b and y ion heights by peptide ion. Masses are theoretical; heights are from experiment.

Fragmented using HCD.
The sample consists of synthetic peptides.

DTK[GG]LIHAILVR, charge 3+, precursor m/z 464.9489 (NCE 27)
175.119	6	y1
217.082	16	b2
274.187	4	y2
354.729	40	y6++
387.271	19	y3
411.271	24	y7++
411.727	5	b6++
459.220	5	b3
467.813	43	y8++
500.355	26	y4
571.393	49	y5
572.304	4	b4
588.882	100	y9++
639.406	10	y10++
685.388	3	b5
708.452	18	y6
821.536	9	y7
934.620	3	y8

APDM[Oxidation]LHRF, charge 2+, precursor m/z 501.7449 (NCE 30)
166.086	2	y1
169.097	9	b2
284.124	8	b3
322.187	16	y2
360.187	6	y5++
417.700	12	y6++
419.205	11	b7++
431.159	5	b4
459.246	20	y3
466.226	100	y7++
544.244	2	b5
572.330	12	y4
681.302	3	b6
719.366	11	y5
834.393	20	y6
931.445	4	y7

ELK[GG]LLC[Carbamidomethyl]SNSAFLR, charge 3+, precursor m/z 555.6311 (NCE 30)
175.119	25	y1
243.134	13	b2
288.203	12	y2
356.224	21	b5++
435.271	39	y3
477.727	13	y8++
485.272	11	b3
506.309	48	y4
593.341	72	y5
707.383	41	y6
711.880	100	y11++
768.422	14	y12++
794.416	57	y7
954.446	26	y8

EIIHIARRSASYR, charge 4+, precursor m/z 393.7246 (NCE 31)
175.119	6	y1
322.846	4	y8+++
338.182	1	y2
360.540	22	y9+++
370.196	1	y6++
406.227	100	y10+++
425.214	1	y3
443.921	100	y11+++
448.246	2	y7++
481.616	10	y12+++
483.765	2	y8++
496.251	1	y4
540.307	3	y9++
583.283	2	y5

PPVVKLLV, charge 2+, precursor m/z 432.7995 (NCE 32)
118.086	17	y1
195.113	8	b2
231.170	43	y2
294.181	18	b3
317.718	34	b6++
374.260	23	b7++
384.273	100	y7++
393.250	24	b4
472.349	19	y4
521.345	55	b5
571.418	39	y5
634.429	33	b6
670.486	10	y6
767.539	28	y7

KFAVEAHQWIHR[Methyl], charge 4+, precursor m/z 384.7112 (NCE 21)
163.600	4	y2++
189.135	14	y1
297.496	21	y6+++
321.175	82	y7+++
326.194	70	y2
347.208	8	b3
377.211	11	y5++
392.211	3	b7++
397.212	11	y9+++
420.891	22	y10+++
439.278	12	y3
445.741	50	y6++
446.276	7	b4
456.240	12	b8++
469.914	50	y11+++
481.259	45	y7++
545.781	76	y8++
549.280	20	b9++
575.319	18	b5
595.315	100	y9++
625.357	13	y4
630.833	66	y10++
646.356	2	b6
753.415	11	y5

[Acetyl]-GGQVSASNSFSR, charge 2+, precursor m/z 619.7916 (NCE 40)
157.061	55	b2
175.119	93	y1
262.151	12	y2
285.119	76	b3
384.188	13	b4
409.219	9	y3
496.251	11	y4
610.294	12	y5
697.326	34	y6
768.363	28	y7
855.396	100	y8
954.464	28	y9

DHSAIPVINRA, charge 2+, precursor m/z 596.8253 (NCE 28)
253.093	48	b2
340.125	12	b3
360.199	2	y3
411.162	31	b4
473.283	2	y4
524.246	42	b5
539.312	8	y10++
552.301	3	b10++
572.352	2	y5
669.404	100	y6
782.488	14	y7
853.525	18	y8
940.557	36	y9

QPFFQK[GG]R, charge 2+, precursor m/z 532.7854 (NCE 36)
175.119	53	y1
417.257	29	y2
468.756	5	y6++
545.315	52	y3
692.384	53	y4
839.452	100	y5
936.505	6	y6

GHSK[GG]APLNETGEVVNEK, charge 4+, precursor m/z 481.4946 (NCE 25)
147.113	9	y1
195.088	10	b2
245.137	8	y4++
276.155	7	y2
282.120	3	b3
294.671	15	y5++
298.151	6	b5++
346.677	3	b6++
350.177	4	b9+++
390.198	45	y3
403.219	8	b7++
438.227	3	y8++
460.241	8	b8++
489.267	100	y4
524.762	16	b9++
575.286	15	b10++
588.335	52	y5
595.295	29	b5
603.797	29	b11++
664.838	7	y12++
668.318	64	b12++
700.357	7	y13++
717.378	9	y6
717.852	12	b13++
774.399	17	y7
805.432	6	b7
875.447	4	y8
919.474	4	b8

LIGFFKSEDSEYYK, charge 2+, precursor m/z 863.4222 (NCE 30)
147.113	41	y1
227.175	48	b2
284.197	45	b3
310.176	69	y2
431.265	21	b4
473.239	34	y3
574.759	10	y9++
578.334	7	b5
602.282	7	y4
648.293	21	y10++
689.314	38	y5
706.429	7	b6
721.827	17	y11++
750.338	100	y12++
793.461	7	b7
804.341	17	y6
806.880	31	y13++
933.384	17	y7
1020.416	93	y8
1037.530	14	b9
1148.511	55	y9
1253.605	24	b11
1295.579	45	y10
1416.668	14	b12
1499.669	38	y12
1579.731	7	b13

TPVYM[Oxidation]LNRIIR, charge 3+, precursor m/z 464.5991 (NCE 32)
175.119	19	y1
199.108	12	b2
288.203	3	y2
298.176	4	b3
336.219	1	y5++
392.761	8	y6++
401.287	3	y3
466.279	11	y7++
547.811	100	y8++
597.345	79	y9++
645.871	23	y10++

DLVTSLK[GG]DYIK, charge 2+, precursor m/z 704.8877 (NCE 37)
147.113	16	y1
229.118	100	b2
260.197	6	y2
328.187	13	b3
423.260	14	y3
429.234	5	b4
447.258	2	y6++
490.774	1	y7++
538.287	25	y4
541.298	2	y8++
780.425	31	y5
893.509	21	y6
980.541	43	y7
1081.589	70	y8
1180.657	16	y9